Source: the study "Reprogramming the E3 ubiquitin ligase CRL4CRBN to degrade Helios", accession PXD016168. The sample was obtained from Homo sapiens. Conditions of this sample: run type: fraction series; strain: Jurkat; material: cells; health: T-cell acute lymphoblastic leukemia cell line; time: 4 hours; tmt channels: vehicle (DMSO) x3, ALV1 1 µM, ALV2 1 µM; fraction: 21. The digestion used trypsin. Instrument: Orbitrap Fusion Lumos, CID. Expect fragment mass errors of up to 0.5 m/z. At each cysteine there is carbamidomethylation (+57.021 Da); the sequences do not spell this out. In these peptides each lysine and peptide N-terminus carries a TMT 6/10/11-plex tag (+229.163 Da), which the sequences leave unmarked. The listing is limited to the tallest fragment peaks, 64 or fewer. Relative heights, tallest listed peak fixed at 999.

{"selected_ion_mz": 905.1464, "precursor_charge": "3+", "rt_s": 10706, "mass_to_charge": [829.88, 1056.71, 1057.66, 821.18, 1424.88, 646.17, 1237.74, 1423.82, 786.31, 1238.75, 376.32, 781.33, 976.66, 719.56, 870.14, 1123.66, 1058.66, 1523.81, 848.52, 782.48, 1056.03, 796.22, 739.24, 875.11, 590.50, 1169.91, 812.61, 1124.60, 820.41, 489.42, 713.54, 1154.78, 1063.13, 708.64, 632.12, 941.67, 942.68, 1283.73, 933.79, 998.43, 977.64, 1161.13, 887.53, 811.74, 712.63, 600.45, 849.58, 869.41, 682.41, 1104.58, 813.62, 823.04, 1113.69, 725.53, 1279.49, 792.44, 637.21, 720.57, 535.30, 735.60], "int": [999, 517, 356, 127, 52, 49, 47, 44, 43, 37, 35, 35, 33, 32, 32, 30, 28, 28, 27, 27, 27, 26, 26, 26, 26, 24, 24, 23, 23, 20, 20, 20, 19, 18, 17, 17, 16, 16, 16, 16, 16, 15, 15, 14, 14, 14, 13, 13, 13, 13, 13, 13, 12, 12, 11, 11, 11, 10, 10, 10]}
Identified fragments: 376.32 y1 +K, 489.42 y2 +L, 590.50 y3 +T, 719.56 y4 +E, 848.52 y5 +E, 976.66 y6 +Q, 1123.66 y7 +F, 1237.74 y8 +N, 1423.82 y9 +W, 829.88 y11^2 +PH, 713.54 b4, 812.61 b5 +V, 1056.71 b7 +ED, 646.17 b9^2 +PH, 739.24 b10^2 +W, 796.22 b11^2 +N, 821.18 y11-NH3^2, 720.57 y4+i, 813.62 b5+i, 849.58 y5+i, 977.64 y6+i, 1124.60 y7+i, 1238.75 y8+i
Peptide call: ELQLVEDPHWNFQEETLK
Reliability: 0.99
Lower-ranked matches: n/a
Elemental formula: C118[13C]8H191N27[15N]2O37 | Precursor mass error: +0.3 ppm | Backbone bonds with an ion: 12 of 17 | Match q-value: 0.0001 | From protein: Scm-like with four MBT domains protein 2 (SFMBT2, Q5VUG0) | Location: 584-601 | Taxon: Homo sapiens | Observed mass: 2712.417 Da